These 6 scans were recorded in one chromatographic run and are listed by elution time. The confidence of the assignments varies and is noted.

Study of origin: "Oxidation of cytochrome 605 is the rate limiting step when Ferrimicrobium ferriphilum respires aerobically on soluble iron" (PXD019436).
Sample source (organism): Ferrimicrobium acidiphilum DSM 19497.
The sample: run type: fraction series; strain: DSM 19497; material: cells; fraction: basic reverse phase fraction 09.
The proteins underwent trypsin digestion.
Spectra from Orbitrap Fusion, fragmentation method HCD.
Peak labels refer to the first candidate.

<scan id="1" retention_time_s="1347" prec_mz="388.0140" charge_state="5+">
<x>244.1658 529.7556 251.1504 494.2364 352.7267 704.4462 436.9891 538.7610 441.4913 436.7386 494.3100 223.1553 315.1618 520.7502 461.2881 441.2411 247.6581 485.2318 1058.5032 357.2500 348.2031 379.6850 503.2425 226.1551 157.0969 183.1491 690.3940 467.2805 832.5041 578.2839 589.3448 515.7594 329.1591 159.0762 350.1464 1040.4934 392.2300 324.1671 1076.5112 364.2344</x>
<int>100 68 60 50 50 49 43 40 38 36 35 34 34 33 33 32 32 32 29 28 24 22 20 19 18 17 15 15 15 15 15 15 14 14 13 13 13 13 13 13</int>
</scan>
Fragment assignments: 244.1658 [y_2 +PK], 357.2500 [y_3 +I], 494.3100 [y_4 +H], 247.6581 [y_4^2], 704.4462 [y_6 +PI], 352.7267 [y_6^2], 832.5041 [y_8 +GA], 467.2805 [y_9^2 +T], 157.0969 [b_2 +GV], 226.1551 [y_2-H2O], 348.2031 [internal PIH], 364.2344 [internal IHI], 461.2881 [internal PIHI]
Proposed sequence: GVQ[+0.9840]THGIHTATGAPIHIPK, probability 80%; else anything else, probability 20%

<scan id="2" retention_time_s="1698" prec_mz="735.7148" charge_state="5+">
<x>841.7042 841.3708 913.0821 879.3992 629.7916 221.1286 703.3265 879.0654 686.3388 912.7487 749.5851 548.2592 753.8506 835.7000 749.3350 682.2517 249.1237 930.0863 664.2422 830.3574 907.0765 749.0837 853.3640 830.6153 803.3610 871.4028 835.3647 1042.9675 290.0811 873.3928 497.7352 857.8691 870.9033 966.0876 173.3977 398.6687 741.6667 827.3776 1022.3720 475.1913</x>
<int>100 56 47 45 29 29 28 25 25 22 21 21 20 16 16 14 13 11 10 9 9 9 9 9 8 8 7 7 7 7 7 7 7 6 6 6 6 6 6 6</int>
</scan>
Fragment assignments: 686.3388 [y_5], 497.7352 [y_8^2 +GNH], 548.2592 [y_9^2 +T], 629.7916 [y_10^2 +Y], 703.3265 [y_11^2 +F], 753.8506 [y_12^2 +T], 827.3776 [y_13^2 +F], 870.9033 [y_14^2 +S], 1042.9675 [y_17^2 +NTE], 841.3708 [y_21^3], 879.0654 [y_22^3 +I], 912.7487 [y_23^3 +T], 966.0876 [y_24^3 +C[+57.0215]], 249.1237 [b_2 +TF], 682.2517 [b_6], 664.2422 [b_6-H2O], 1022.3720 [b_9-H2O], 221.1286 [a_2], 290.0811 [internal C[+57.0215]Q[+0.9840]], 841.7042 [y_21^3+i], 871.4028 [y_14^2+i], 879.3992 [y_22^3+i], 913.0821 [y_23^3+i]
Proposed sequence: TFC[+57.0215]Q[+0.9840]SGPC[+57.0215]TIN[+0.9840]NAHNTESFTFYTGNHPHNYR, probability 45%; else TFC[+57.0215]Q[+0.9840]SGPC[+57.0215]TINN[+0.9840]AHNTESFTFYTGNHPHNYR, probability 45%; else TFC[+57.0215]Q[+0.9840]SGPC[+57.0215]TINNAHN[+0.9840]TESFTFYTGNHPHNYR, probability 5%

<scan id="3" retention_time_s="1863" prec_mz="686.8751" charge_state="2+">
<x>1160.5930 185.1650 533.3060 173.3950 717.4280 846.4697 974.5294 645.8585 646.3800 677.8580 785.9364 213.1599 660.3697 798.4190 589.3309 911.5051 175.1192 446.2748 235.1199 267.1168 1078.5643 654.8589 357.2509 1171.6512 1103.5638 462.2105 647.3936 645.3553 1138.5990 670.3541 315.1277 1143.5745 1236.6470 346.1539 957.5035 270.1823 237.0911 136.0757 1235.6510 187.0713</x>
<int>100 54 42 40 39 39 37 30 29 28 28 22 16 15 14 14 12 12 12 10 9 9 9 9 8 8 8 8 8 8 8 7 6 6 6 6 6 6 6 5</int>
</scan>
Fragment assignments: 175.1192 [y_1 +R], 446.2748 [y_4 +ALS], 533.3060 [y_5 +S], 717.4280 [y_7 +AI], 846.4697 [y_8 +E], 974.5294 [y_9 +Q], 1103.5638 [y_10 +Q[+0.9840]], 1160.5930 [y_11 +G], 213.1599 [b_2 +IV], 270.1823 [b_3 +G], 957.5035 [y_9-NH3], 1143.5745 [y_11-NH3], 185.1650 [a_2], 187.0713 [internal GQ[+0.9840]]
Proposed sequence: IVGQ[+0.9840]QEAISALSR, probability 98%

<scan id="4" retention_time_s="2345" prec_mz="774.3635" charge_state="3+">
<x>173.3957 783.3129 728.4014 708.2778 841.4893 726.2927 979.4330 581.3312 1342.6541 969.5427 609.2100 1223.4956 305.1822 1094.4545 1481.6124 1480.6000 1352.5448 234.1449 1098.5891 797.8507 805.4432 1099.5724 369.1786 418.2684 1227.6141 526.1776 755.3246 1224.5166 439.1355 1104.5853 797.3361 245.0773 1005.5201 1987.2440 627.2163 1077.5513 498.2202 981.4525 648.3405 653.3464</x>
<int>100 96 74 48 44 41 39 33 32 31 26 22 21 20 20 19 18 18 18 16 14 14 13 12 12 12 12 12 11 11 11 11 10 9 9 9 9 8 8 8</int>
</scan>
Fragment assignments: 234.1449 [y_2 +SK], 305.1822 [y_3 +A], 418.2684 [y_4 +L], 581.3312 [y_5 +Y], 728.4014 [y_6 +F], 841.4893 [y_7 +L], 969.5427 [y_8 +Q], 1098.5891 [y_9 +E], 1227.6141 [y_10 +E], 1342.6541 [y_11 +D], 439.1355 [b_4], 526.1776 [b_5 +S], 627.2163 [b_6 +T], 726.2927 [b_7 +V], 783.3129 [b_8 +G], 979.4330 [b_10 +PV], 1094.4545 [b_11 +D], 1223.4956 [b_12 +E], 1352.5448 [b_13 +E], 1480.6000 [b_14 +Q], 797.3361 [b_15^2 +L], 609.2100 [b_6-H2O], 708.2778 [b_7-H2O], 245.0773 [internal DE], 369.1786 [internal GPVD], 1481.6124 [b_14+i]
Proposed sequence: C[+39.9949]SHASTVGPVDEEQLFYLASK, probability 70%; else anything else, probability 30%

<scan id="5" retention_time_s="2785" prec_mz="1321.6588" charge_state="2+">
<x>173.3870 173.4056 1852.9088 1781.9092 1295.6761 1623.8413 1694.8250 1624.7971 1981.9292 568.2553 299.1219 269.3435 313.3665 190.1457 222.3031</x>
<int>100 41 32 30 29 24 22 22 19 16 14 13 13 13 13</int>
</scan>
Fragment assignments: 568.2553 [y_4], 1295.6761 [y_11], 1623.8413 [y_14 +NDV], 1694.8250 [y_15 +A], 1781.9092 [y_16 +S], 1852.9088 [y_17 +A], 1981.9292 [y_18 +E]
Proposed sequence: IEFASLEASANDVAVETITLQ[+0.9840]YEK, probability 85%; else anything else, probability 15%

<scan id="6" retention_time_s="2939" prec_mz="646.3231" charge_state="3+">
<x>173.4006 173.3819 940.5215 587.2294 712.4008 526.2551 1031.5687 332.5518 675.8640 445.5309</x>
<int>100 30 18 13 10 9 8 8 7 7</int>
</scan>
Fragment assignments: 712.4008 [y_6], 940.5215 [y_8 +DL], 675.8640 [y_12^2], 587.2294 [b_5]
Proposed sequence: EQDDVPIAEDLFYALAK, probability 60%; else anything else, probability 40%